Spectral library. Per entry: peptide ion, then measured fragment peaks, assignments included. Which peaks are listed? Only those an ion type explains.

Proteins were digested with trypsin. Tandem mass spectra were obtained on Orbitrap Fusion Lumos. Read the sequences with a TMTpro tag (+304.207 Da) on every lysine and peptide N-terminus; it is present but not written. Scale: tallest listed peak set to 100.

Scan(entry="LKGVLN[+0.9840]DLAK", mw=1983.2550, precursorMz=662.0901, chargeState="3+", mz=np.array([451.318, 675.417, 305.213, 503.850, 418.299, 635.440, 732.463, 522.356, 618.404, 617.905, 750.470, 767.980, 767.477, 978.580, 454.317, 865.494, 425.802, 560.390, 1077.650, 390.305]), abundance=np.array([100, 94, 53, 48, 44, 43, 41, 41, 36, 35, 33, 32, 29, 28, 27, 23, 23, 14, 14, 12]), ann=["y1", "b7²⁺", "whole tag", "b4²⁺", "b1", "y3", "y4-H2O", "y2", "b6²⁺ isotope", "b6²⁺", "y4", "b9²⁺ isotope", "b9²⁺", "y6", "b3²⁺", "y5", "b2²⁺", "b5²⁺", "y7", "a1"])
Confidence: near certain

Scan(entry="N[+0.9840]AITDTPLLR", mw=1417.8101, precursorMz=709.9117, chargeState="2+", mz=np.array([599.387, 999.580, 420.241, 820.437, 175.119, 921.484, 498.341, 305.214, 700.908, 481.312, 491.276, 604.362, 1131.624, 271.177]), abundance=np.array([100, 79, 55, 35, 19, 16, 14, 10, 10, 9, 7, 7, 6, 6]), ann=["y5", "y9", "b1", "b5", "y1", "b6", "y4", "whole tag", "precursor-H2O²⁺", "y4-NH3", "b2", "b3", "b8", "y2-NH3"])
Confidence: near certain